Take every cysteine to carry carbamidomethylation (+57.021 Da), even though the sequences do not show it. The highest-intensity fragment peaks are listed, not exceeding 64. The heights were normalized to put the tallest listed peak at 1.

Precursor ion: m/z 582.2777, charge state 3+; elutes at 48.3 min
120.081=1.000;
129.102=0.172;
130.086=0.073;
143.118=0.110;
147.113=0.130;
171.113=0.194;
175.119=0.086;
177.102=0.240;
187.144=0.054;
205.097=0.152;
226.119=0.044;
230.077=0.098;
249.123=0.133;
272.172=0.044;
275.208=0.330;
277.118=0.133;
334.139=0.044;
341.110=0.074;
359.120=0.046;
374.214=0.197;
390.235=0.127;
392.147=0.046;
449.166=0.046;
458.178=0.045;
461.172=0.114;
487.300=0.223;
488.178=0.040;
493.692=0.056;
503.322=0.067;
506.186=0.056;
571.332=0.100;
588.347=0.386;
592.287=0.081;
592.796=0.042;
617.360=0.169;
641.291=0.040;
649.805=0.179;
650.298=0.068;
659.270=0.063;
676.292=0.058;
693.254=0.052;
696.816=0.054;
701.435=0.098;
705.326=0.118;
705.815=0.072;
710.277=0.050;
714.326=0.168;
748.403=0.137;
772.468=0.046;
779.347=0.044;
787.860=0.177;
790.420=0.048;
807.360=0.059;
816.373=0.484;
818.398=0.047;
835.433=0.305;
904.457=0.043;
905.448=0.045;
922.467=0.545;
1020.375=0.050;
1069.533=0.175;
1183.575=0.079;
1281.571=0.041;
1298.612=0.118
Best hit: LGFEDNFSSMNLDKK
Chance of being right: 99%
Mods: none
Molecular formula: C76H117N19O26S
Mass error: -1.4 ppm
Matched intensity: 76%
Cleavages seen: 14 of 14
Protein: Inositol polyphosphate 5-phosphatase OCRL (OCRL, Q01968)
Location: 149-163
Order not fixed by the main ion series: none
Marked peaks:
120.081=1.000 "imm F";
129.102=0.172 "y1-18";
130.086=0.073 "y1-17";
143.118=0.110 "a2";
147.113=0.130 "y1";
171.113=0.194 "b2";
175.119=0.086 "unassigned";
177.102=0.240 "GF-28 internal";
187.144=0.054 "unassigned";
205.097=0.152 "GF internal";
226.119=0.044 "unassigned";
230.077=0.098 "DN internal";
249.123=0.133 "FE-28 internal";
272.172=0.044 "unassigned";
275.208=0.330 "y2";
277.118=0.133 "FE internal";
334.139=0.044 "GFE internal";
341.110=0.074 "EDN-18 internal";
359.120=0.046 "EDN internal";
374.214=0.197 "unassigned";
390.235=0.127 "y3";
392.147=0.046 "FED internal";
449.166=0.046 "GFED internal";
458.178=0.045 "unassigned";
461.172=0.114 "unassigned";
487.300=0.223 "unassigned";
488.178=0.040 "unassigned";
493.692=0.056 "unassigned";
503.322=0.067 "y4";
506.186=0.056 "FEDN internal";
571.332=0.100 "unassigned";
588.347=0.386 "unassigned";
592.287=0.081 "y10^2";
592.796=0.042 "unassigned";
617.360=0.169 "y5";
641.291=0.040 "y11-17^2";
649.805=0.179 "y11^2";
650.298=0.068 "unassigned";
659.270=0.063 "b6-17";
676.292=0.058 "b6";
693.254=0.052 "unassigned";
696.816=0.054 "unassigned";
701.435=0.098 "unassigned";
705.326=0.118 "y12-18^2";
705.815=0.072 "y12-17^2";
710.277=0.050 "unassigned";
714.326=0.168 "y12^2";
748.403=0.137 "y6";
772.468=0.046 "unassigned";
779.347=0.044 "y13-17^2";
787.860=0.177 "y13^2";
790.420=0.048 "unassigned";
807.360=0.059 "y14-18^2";
816.373=0.484 "y14^2";
818.398=0.047 "unassigned";
835.433=0.305 "y7";
904.457=0.043 "y8-18";
905.448=0.045 "unassigned";
922.467=0.545 "y8";
1020.375=0.050 "unassigned";
1069.533=0.175 "y9";
1183.575=0.079 "y10";
1281.571=0.041 "y11-17";
1298.612=0.118 "y11"

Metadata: The biological source of the sample is Homo sapiens. Fragmentation | HCD.